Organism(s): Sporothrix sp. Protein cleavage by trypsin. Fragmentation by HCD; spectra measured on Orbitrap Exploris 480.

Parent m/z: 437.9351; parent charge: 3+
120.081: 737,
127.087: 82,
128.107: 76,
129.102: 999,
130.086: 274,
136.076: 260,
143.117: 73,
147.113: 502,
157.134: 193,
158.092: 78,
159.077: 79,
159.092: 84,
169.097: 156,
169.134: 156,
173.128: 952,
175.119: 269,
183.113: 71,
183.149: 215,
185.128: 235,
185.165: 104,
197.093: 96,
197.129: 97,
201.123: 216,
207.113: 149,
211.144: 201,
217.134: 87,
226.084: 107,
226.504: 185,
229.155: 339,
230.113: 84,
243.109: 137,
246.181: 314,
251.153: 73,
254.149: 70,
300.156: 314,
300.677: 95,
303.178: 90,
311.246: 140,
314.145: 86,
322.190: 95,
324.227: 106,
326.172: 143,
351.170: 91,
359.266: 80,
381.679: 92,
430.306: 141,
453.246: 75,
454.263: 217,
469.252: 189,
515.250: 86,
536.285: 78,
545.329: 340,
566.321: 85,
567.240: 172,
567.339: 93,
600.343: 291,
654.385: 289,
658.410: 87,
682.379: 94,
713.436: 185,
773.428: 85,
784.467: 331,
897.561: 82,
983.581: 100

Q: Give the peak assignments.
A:
ion	m/z
y1	147.113
y2	246.181
y3	359.266
y4	430.306
y5	545.329
y6	658.410
y9	983.581
b2	201.123
b6	654.385
y1-H2O	129.102
y1-NH3	130.086
y2-NH3	229.155
b2-H2O	183.113
a2	173.128
int(IDA)	300.156
int(PLD)	326.172
int(KPLD)	454.263

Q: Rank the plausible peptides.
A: SIKPLDIDAIVK (99%)

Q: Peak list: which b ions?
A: b2 and b6.

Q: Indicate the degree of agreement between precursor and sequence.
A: The expected m/z is 437.9343, making the error +1.9 ppm.